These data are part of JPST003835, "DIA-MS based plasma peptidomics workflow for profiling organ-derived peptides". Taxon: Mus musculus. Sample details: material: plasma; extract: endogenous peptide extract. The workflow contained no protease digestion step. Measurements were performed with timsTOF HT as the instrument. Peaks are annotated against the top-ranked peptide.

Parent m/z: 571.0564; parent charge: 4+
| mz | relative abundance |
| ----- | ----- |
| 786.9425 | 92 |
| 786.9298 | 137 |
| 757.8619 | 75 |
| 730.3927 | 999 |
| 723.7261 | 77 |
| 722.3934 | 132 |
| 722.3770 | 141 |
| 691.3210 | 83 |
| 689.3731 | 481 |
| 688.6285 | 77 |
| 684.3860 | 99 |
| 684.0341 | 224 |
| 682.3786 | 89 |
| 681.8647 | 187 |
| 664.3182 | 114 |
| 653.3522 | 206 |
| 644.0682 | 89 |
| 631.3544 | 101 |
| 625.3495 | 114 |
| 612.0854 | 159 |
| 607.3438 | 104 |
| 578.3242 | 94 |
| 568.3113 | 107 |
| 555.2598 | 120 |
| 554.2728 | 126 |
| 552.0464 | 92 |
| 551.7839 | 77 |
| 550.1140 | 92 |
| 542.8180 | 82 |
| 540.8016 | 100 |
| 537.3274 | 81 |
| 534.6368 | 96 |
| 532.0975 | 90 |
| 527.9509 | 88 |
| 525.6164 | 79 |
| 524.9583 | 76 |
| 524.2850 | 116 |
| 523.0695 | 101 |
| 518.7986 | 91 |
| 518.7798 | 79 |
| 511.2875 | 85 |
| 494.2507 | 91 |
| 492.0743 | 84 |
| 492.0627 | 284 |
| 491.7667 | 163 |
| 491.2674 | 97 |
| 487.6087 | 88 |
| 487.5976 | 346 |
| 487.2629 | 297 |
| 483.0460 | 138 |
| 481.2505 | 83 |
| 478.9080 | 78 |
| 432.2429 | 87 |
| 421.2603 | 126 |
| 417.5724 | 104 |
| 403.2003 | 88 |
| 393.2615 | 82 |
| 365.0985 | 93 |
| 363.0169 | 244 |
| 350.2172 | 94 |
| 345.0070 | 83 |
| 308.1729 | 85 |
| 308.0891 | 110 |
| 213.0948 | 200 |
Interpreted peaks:
213.0948 → y2
308.1729 → internal AVH
350.2172 → internal VHI
403.2003 → b7-NH3++
487.2629 → y15+++
487.5976 → y15+++ iso1
491.2674 → y9++
494.2507 → internal WAVH
524.9583 → y16+++
540.8016 → y10++
554.2728 → b5-H2O
555.2598 → b5-NH3
653.3522 → y13++
681.8647 → y14++
689.3731 → y20+++
691.3210 → b6-H2O
730.3927 → y15++
786.9298 → y16++
Call: NTWAVHIPGGPAVADRVAQKHG 90%
PTMs: none; Precursor mass error: +3.9 ppm; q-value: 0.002; Species: Mus musculus; Precursor neutral mass: 2280.196 Da